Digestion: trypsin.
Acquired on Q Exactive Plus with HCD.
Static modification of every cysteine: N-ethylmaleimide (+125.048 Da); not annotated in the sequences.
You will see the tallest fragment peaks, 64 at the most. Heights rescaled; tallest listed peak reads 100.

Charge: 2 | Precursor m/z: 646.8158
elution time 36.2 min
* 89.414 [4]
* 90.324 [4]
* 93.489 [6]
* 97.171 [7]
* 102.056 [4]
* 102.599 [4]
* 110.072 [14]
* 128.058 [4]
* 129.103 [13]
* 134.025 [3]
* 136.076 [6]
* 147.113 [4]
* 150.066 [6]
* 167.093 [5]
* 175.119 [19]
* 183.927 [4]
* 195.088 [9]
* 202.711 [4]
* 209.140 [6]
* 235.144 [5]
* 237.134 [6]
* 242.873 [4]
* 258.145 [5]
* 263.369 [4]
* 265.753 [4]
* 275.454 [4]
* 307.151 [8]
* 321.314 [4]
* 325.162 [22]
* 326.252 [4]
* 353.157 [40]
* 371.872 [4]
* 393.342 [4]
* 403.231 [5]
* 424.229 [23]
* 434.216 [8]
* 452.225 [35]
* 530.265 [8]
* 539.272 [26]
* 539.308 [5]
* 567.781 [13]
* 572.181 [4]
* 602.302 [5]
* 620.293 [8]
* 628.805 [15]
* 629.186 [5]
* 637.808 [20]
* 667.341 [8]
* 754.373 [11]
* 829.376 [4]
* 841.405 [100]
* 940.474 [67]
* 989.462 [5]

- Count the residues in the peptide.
  Length: 12 residues.

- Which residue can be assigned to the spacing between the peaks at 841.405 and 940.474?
  It works out to 99.069, which fits valine (V) (residue mass 99.068).

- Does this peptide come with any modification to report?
  No, none to report.

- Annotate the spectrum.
  102.056 is imm. E, 110.072 is imm. H, 136.076 is imm. Y, 167.093 is internal GH-CO, 175.119 is y1, 195.088 is internal GH, 209.140 is internal HV-CO, 237.134 is internal HV, 325.162 is a4, 353.157 is b4, 403.231 is y3, 424.229 is a5, 434.216 is b5-H2O, 452.225 is b5, 530.265 is y9-H2O 2+, 539.272 is y9 2+, 567.781 is y10 2+, 637.808 is prec-H2O 2+, 667.341 is y5, 754.373 is y6, 841.405 is y7, 940.474 is y8, 989.462 is b10

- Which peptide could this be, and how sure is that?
    GTGHVSSTYVER | 99%

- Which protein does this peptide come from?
  Serine/threonine-protein phosphatase 4 regulatory subunit 3 (flfl, Q9VFS5), residues 24 to 35.

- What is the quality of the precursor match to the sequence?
  theoretical_mz=646.8151; error=+1.1 ppm.